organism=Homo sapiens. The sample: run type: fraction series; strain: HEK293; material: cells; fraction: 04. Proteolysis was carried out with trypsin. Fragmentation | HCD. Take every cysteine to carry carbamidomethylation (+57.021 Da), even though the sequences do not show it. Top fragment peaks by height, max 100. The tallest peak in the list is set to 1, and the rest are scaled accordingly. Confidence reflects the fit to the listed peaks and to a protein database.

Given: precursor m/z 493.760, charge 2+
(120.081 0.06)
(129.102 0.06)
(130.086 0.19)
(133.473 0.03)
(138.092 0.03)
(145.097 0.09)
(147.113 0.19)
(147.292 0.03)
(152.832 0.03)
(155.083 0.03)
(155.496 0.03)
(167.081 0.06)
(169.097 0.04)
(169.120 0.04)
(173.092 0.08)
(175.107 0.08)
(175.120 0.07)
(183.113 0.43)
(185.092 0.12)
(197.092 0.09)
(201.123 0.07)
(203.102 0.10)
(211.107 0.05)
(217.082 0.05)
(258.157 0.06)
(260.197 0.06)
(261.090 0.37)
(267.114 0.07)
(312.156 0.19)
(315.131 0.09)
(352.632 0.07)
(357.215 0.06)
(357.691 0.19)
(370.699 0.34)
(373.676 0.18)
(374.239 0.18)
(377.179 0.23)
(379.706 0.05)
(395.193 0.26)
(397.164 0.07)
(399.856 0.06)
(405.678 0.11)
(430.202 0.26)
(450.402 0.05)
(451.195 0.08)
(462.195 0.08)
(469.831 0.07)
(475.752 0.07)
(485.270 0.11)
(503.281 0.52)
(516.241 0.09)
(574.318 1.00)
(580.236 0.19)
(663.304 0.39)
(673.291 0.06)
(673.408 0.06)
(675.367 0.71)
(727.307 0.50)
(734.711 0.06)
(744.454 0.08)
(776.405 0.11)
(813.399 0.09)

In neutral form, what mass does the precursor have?
The m/z less the proton mass (1.00728), all multiplied by 2, is 985.505 Da.

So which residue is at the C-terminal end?
Lysine (K)

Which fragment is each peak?
- y1-H2O+, 129.102
- y1-NH3+, 130.086
- int(TA-CO), 145.097
- y1+, 147.113
- int(TA-H2O), 155.083
- int(TA), 173.092
- int(TT-CO), 175.107
- a2+, 183.113
- int(TT-H2O), 185.092
- int(VT), 201.123
- int(TT), 203.102
- b2+, 211.107
- y2+, 260.197
- b3+, 312.156
- int(AEN), 315.131
- y3-NH3+, 357.215
- y3+, 374.239
- y7-H2O++, 379.706
- b4-H2O+, 395.193
- y4-H2O+, 485.270
- y4+, 503.281
- y5+, 574.318
- y6+, 675.367

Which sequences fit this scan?
[-17.0265]-QVTTAENLK 0.99

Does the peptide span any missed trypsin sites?
None present.

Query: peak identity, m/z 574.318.
The annotation at m/z 574.318 is y5+, which stands for the last 5 residues (AENLK), charge 1+.

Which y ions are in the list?
y1, y2, y3, y4, y5 and y6.